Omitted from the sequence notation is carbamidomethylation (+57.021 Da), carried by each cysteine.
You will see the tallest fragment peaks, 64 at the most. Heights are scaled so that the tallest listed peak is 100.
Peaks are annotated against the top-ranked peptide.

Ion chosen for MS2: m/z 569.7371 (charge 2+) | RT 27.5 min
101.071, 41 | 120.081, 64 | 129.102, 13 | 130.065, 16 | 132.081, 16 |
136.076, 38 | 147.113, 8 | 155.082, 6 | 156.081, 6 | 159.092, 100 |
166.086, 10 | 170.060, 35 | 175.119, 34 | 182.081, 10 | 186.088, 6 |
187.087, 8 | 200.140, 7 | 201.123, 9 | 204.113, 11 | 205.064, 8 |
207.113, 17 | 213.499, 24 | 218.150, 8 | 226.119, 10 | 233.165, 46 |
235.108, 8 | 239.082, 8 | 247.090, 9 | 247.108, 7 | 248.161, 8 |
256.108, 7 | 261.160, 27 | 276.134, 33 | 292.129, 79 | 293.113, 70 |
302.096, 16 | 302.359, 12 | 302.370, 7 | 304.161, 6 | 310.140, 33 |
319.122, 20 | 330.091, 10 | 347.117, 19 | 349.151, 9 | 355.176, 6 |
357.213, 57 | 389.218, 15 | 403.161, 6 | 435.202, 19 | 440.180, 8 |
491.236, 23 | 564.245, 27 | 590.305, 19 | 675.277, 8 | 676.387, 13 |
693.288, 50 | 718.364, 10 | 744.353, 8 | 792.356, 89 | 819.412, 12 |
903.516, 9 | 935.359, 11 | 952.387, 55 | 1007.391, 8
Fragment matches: 175.12 -> y1 +R, 304.16 -> y2 +E, 435.20 -> y3 +M, 564.25 -> y4 +E, 693.29 -> y5 +E, 792.36 -> y6 +V, 952.39 -> y7 +C, 347.12 -> b2 +WC, 675.28 -> y5-H2O, 935.36 -> y7-NH3, 319.12 -> a2, 159.09 -> immonium W
Candidate: WCVEEMER
Confidence: 0.99
Modifications: only the fixed ones; Monoisotopic mass: 1137.4583 Da; Share of listed intensity explained: 31%; Precursor neutral mass: 1137.460 Da

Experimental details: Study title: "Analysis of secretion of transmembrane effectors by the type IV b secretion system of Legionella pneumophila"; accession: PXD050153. The analysed material came from Legionella pneumophila. Digested with trypsin. MS/MS on Q Exactive, fragmentation by HCD.